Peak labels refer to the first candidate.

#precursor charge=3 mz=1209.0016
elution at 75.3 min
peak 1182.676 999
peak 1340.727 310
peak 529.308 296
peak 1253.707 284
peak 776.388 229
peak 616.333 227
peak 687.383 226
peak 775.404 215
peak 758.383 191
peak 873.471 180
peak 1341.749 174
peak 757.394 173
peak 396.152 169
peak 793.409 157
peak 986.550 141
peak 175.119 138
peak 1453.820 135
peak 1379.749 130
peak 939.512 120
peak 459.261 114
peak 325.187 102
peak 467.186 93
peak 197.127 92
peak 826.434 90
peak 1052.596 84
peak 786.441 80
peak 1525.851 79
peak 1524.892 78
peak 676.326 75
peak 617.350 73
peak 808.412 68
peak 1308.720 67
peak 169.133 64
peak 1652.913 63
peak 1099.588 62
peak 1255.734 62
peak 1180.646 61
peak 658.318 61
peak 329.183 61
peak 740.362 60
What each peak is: 175.119: y1, 529.308: y5, 616.333: y6, 687.383: y7, 786.441: y8, 873.471: y9, 986.550: y10, 1182.676: y12, 1253.707: y13, 1340.727: y14, 1453.820: y15, 1524.892: y16, 1652.913: y17, 329.183: b3, 793.409: b7, 676.326: b6-18, 775.404: b7-18, 776.388: b7-17, 1099.588: b10-18, 169.133: internal-VP-28, 197.127: internal-VP, 325.187: internal-PVQ
Proposed peptide: LNTYTTVPVQSVDTVLLQQALSAPVLSVASPSAVR
Confidence: 0.90
Chemical formula: C161H270N42O52; Precursor mass error: +1.5 ppm; Explained intensity: 69%; Cleavages seen: 15 of 34; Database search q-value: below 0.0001; Precursor neutral mass: 3623.983 Da; Residues the ladder does not order: L1-T3, Y4-V7, P8-Q18, P24-V25, P31-V34

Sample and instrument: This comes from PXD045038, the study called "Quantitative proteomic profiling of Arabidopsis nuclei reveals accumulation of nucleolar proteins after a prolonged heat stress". This one is from Arabidopsis thaliana. Sample conditions: strain: Col-0; material: seedling nuclei; time: 15-day-old seedlings; medium: MS medium with 1% sucrose; extract: nuclear protein extract. Proteins were proteolysed with trypsin. Instrument for these spectra: Q Exactive Plus.